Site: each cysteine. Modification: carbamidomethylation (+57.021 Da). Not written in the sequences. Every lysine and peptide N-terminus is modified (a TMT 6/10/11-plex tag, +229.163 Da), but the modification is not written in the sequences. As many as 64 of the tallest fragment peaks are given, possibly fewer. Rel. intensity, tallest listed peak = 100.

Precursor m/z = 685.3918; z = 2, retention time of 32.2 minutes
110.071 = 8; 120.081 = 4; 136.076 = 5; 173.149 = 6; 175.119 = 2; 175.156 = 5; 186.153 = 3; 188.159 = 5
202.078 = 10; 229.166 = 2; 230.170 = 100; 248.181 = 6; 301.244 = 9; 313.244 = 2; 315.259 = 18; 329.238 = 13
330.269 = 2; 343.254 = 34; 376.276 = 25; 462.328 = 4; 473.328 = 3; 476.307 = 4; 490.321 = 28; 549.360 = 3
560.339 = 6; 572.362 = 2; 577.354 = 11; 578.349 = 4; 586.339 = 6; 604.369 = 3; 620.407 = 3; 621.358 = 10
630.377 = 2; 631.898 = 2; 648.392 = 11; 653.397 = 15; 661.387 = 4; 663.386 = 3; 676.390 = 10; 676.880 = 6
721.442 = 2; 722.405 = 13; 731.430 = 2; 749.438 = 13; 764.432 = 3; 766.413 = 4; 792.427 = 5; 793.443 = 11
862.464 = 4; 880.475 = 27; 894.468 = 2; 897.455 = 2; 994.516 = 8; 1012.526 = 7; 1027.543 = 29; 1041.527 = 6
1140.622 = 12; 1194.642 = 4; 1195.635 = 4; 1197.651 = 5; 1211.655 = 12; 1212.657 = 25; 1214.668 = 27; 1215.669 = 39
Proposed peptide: LFSATMNK (confidence 0.90)
Formula: C56[13C]8H106N12[15N]2O16S
Neutral mass: 1368.769 Da
Specificity: one end was not made by the enzyme
Residues the ladder does not order: none
Ions assigned: {"y1 +K": 376.276, "y3 +MN": 621.358, "y4 +T": 722.405, "y5 +A": 793.443, "y7 +FS": 1027.543, "b1 +L": 343.254, "b2 +F": 490.321, "b3 +S": 577.354, "b4 +A": 648.392, "b5 +T": 749.438, "b6 +M": 880.475, "b7 +N": 994.516, "b4-18": 630.377, "b5-18": 731.430, "b6-18": 862.464, "a1": 315.259, "a2": 462.328, "a3": 549.360, "a5": 721.442, "parent-18^2+": 676.390, "parent-17^2+": 676.880, "immonium F": 120.081, "tag ion": 230.170}

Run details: This sample is of Chryseobacterium sp. P567 origin. The sample: strain: WX1; material: cells; time: 24 h; medium: doxycycline degradation medium. The peptides come from proteins digested with trypsin. Mass spectrometer Orbitrap Exploris 480, fragmentation HCD.